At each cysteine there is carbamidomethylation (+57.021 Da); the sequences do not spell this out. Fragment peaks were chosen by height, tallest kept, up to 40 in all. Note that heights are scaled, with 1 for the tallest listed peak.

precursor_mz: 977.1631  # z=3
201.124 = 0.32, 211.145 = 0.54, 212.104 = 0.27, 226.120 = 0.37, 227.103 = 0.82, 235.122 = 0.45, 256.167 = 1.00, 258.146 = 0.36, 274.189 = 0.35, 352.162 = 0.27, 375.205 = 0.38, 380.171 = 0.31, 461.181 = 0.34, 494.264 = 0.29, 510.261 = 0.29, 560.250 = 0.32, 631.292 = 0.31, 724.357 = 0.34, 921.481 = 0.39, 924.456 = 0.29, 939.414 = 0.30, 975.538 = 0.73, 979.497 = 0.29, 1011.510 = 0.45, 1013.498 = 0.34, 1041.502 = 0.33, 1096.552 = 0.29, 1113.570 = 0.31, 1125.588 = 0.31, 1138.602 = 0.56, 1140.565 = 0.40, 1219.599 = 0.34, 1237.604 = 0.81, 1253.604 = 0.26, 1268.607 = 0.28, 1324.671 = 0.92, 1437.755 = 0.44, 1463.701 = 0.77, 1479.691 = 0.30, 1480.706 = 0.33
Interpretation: AALAGGTTM(ox)IIDHVVPEPESSLTEAFEK
Est. probability: 0.90
Precursor error: +8.5 ppm; Share of listed intensity explained: 32%; Bond coverage: 7 of 27; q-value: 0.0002; Species: Cavia porcellus; Precursor neutral mass: 2928.467 Da
Interpreted peaks: 494.264 y4, 724.357 y6, 1011.510 y9, 1140.565 y10, 1237.604 y11, 1463.701 y13, 256.167 b3, 258.146 y2-H2O, 1219.599 y11-H2O, 1113.570 b12-H2O, 352.162 internal DHV

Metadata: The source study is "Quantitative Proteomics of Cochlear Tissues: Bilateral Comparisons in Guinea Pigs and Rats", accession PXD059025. Species listed for the study: Rattus norvegicus and Cavia porcellus. Conditions of this sample: run type: fraction series; material: cochlea (whole tissue); health: healthy; extract: SDS-PAGE in-gel trypsin digest; fraction: gel slice 4. Enzyme used for proteolysis: trypsin. Instrument used: Q Exactive. Fragmentation used: HCD.